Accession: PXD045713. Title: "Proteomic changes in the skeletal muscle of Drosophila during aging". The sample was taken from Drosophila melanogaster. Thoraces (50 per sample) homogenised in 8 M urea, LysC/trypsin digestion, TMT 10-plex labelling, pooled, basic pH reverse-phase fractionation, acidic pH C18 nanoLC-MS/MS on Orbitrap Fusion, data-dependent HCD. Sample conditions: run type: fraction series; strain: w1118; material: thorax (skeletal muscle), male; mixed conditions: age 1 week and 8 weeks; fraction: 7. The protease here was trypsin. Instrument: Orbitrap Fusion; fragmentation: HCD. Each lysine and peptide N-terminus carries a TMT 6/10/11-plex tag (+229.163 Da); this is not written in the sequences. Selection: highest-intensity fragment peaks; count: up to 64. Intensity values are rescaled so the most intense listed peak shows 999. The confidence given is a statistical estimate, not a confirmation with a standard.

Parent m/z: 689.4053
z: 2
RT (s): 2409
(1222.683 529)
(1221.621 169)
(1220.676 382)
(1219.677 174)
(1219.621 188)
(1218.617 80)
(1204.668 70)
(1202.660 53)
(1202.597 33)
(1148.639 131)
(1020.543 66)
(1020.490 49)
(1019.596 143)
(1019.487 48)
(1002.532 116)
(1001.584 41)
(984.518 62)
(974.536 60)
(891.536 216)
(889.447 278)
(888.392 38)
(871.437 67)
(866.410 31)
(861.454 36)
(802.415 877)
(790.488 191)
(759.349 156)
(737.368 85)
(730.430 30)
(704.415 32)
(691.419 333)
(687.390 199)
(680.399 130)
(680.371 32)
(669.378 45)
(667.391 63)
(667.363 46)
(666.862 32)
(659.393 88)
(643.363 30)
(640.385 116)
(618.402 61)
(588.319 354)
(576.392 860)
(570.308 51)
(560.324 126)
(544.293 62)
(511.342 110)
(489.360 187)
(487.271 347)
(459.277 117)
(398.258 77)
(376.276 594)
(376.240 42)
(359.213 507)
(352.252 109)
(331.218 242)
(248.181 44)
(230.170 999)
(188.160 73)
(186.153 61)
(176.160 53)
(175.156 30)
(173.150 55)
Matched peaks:
376.276,y1
489.360,y2
576.392,y3
691.419,y4
790.488,y5
891.536,y6
1019.596,y7
359.213,b1
487.271,b2
588.319,b3
687.390,b4
802.415,b5
889.447,b6
1002.532,b7
1001.584,y7-H2O
570.308,b3-H2O
669.378,b4-H2O
871.437,b6-H2O
984.518,b7-H2O
331.218,a1
459.277,a2
560.324,a3
659.393,a4
861.454,a6
974.536,a7
680.399,precursor-H2O(2+)
230.170,tag ion
Likeliest peptide: EQTVDSLK [99%]
Modifications: only the fixed ones; Chemical formula: C54[13C]8H106N12[15N]2O20; Calculated monoisotopic mass: 1376.7917 Da; Precursor error: +3.2 ppm; Backbone bonds with an ion: 7 of 7; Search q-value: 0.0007; Protein: Uncharacterized protein, isoform D (Dmel\CG18304, M9PCE3); Observed mass: 1376.796 Da